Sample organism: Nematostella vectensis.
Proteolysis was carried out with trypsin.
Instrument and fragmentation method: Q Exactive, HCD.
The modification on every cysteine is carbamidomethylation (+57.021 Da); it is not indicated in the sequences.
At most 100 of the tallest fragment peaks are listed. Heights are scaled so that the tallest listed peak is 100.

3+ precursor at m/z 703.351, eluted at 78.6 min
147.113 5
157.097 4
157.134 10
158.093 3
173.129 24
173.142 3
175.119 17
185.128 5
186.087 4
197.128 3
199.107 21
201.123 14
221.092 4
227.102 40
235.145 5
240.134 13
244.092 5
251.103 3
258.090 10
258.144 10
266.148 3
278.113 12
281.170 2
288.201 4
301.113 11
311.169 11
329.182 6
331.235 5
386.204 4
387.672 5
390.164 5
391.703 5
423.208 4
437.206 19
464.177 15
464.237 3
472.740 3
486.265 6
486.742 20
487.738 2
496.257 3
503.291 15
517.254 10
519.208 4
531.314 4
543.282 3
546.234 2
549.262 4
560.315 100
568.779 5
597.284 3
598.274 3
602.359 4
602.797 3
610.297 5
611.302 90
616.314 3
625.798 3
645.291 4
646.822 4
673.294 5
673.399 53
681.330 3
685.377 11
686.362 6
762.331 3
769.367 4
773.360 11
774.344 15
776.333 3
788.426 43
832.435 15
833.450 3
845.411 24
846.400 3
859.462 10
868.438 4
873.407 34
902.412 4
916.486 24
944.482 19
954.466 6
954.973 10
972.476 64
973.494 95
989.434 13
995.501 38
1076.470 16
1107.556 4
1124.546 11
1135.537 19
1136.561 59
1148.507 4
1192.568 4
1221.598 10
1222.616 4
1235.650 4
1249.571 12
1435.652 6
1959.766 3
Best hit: SLCRPCVVYGGADIGSQLR
Match confidence: very high
Also possible: -
Calculated monoisotopic mass: 2107.0303 Da
Backbone bonds with an ion: 14 of 18
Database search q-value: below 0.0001
Measured neutral mass: 2107.031 Da
Residues whose order the peaks leave open: S1-L2, C3-R4, P5-C6, S16-Q17
Fragment matches: 560.315 [y5], 973.494 [y10], 972.476 [b8], 1136.561 [y11], 673.399 [y6], 788.426 [y7], 873.407 [b7], 916.486 [y9], 845.411 [a7], 173.129 [a2], 486.742 [b8²⁺], 944.482 [a8], 1135.537 [b9], 437.206 [b7²⁺], 175.119 [y1], 774.344 [b6], 503.291 [y4], 201.123 [b2], 240.134 [internal IGS-H2O], 1249.571 [b11], 278.113 [internal YGG], 311.169 [internal SQL-H2O], 301.113 [internal GGAD], 258.090 [internal PC], 859.462 [y8], 258.144 [internal IGS], 954.973 [y17²⁺+i], 517.254 [b4], 1435.652 [b13], 329.182 [internal SQL], 486.265 [y4-NH3], 954.466 [y17²⁺], 387.672 [b6²⁺], 244.092 [internal GAD], 386.204 [y7-NH3²⁺], 186.087 [internal GGA], 1192.568 [b10], 288.201 [y2], 221.092 [internal YG], 1235.650 [y12], 902.412 [b17-NH3²⁺], 543.282 [y5-NH3], 597.284 [b5-NH3], 158.093 [y1-NH3]